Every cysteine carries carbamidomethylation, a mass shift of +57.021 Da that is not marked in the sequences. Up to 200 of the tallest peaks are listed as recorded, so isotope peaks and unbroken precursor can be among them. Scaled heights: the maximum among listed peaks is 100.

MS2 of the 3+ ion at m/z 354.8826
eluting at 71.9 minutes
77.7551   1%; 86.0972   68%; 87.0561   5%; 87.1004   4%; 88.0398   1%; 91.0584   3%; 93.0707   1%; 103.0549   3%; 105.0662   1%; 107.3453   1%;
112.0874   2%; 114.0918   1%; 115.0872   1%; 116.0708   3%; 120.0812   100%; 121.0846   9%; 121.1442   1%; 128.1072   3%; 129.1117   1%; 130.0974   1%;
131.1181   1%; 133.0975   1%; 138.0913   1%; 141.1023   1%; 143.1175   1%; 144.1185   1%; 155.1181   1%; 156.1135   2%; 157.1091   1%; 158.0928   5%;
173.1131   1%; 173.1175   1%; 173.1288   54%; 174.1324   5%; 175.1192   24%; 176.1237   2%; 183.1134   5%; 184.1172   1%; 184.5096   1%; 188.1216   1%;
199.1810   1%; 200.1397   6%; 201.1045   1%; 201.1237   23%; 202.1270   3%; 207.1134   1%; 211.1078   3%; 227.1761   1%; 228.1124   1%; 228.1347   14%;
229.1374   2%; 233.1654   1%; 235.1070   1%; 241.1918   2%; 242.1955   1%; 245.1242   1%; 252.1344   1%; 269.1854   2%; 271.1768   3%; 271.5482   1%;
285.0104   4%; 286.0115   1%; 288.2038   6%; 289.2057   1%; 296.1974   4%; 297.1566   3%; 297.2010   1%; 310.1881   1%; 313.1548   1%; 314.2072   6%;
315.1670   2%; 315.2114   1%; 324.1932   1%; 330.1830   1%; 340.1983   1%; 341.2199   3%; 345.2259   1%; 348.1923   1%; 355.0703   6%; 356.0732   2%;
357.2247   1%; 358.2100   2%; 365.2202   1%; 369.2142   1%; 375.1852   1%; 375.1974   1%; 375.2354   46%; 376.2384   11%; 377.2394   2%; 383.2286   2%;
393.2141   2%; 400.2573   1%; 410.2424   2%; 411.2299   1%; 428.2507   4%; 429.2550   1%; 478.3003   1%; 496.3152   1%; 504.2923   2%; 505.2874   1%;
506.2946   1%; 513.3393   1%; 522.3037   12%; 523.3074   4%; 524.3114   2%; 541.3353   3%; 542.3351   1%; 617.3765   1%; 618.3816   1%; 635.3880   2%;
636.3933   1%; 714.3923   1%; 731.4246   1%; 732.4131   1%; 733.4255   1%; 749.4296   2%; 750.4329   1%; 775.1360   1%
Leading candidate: SILNLFSLR
How sure: 99%
PTMs: none | Elemental formula: C49H83N13O13 | Calculated monoisotopic mass: 1061.6233 Da | Share of listed intensity explained: 86% | Cleavages seen: 7 of 8 | Residues the ladder does not order: S1-I2
Fragment annotation: L/I immonium at 86.0972, N immonium at 87.0561, L/I immonium isotope at 87.1004, R-NH3 immonium at 112.0874, F immonium at 120.0812, F immonium isotope at 121.0846, y1-H2O at 157.1091, y1-NH3 at 158.0928, a2 at 173.1288, a2 isotope at 174.1324, y1 at 175.1192, y1 isotope at 176.1237, b2-H2O at 183.1134, b2-H2O isotope at 184.1172, y3^2 at 188.1216, internal IL-CO at 199.1810, internal LN-CO at 200.1397, b2 at 201.1237, b2 isotope at 202.1270, internal FS-CO at 207.1134, internal IL at 227.1761, internal LN at 228.1347, internal LN isotope at 229.1374, internal FS at 235.1070, y2-NH3 at 271.1768, y2 at 288.2038, y2 isotope at 289.2057, b3-H2O at 296.1974, b3-H2O isotope at 297.2010, b3 at 314.2072, b3 isotope at 315.2114, internal LFS-H2O at 330.1830, internal ILN at 341.2199, internal LFS at 348.1923, y3-H2O at 357.2247, y3-NH3 at 358.2100, y3 at 375.2354, y3 isotope at 376.2384, y3 2nd isotope at 377.2394, a4 at 400.2573, b4-H2O at 410.2424, b4 at 428.2507, b4 isotope at 429.2550, y4-H2O at 504.2923, a5 at 513.3393, y4 at 522.3037, y4 isotope at 523.3074, y4 2nd isotope at 524.3114, b5 at 541.3353, b5 isotope at 542.3351, y5-H2O at 617.3765, y5-H2O isotope at 618.3816, y5 at 635.3880, y5 isotope at 636.3933, y6-H2O at 731.4246, y6 at 749.4296, y6 isotope at 750.4329

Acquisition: Proteins were cut into peptides with trypsin. Note that fragmentation was by HCD.